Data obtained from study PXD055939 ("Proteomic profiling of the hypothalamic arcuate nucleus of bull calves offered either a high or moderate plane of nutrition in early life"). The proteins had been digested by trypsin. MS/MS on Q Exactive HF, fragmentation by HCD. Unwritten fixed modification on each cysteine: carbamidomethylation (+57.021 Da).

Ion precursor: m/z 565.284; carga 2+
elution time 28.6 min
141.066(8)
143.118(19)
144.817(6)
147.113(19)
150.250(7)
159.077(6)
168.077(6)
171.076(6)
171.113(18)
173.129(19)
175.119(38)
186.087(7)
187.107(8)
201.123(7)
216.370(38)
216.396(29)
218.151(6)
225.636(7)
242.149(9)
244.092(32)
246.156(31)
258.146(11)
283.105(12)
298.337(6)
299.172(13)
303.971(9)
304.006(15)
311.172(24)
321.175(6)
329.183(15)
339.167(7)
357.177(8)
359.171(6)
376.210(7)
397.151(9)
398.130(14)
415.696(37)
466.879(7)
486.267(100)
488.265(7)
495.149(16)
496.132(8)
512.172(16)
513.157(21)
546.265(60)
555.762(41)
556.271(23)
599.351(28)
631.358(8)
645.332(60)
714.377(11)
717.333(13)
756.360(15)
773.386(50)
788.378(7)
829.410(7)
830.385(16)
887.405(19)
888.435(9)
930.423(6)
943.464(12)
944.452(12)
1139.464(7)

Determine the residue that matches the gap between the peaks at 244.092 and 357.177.
The two peaks differ by 113.085; this matches leucine or isoleucine (L/I), residue mass 113.084.

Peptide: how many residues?
Residue count: 11.

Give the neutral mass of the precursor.
Applying (m/z − 1.00728) × 2 yields 1128.553 Da.

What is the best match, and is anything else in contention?
ADGLQVGQDAR
Conf.: high, 99%

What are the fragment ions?
159.077: a2, 175.119: y1, 244.092: b3, 246.156: y2, 299.172: int(GLQ), 329.183: a4, 339.167: b4-H2O, 357.177: b4, 546.265: y5, 645.332: y6, 756.360: y7-NH3, 773.386: y7

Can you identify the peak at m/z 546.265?
m/z 546.265 is identified as y5, representing the last 5 residues (GQDAR), charge 1+.

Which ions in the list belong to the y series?
y1, y2, y5, y6 and y7.

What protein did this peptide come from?
Ataxin 2 like (ATXN2L, E1BJ59), residues 1063 to 1073.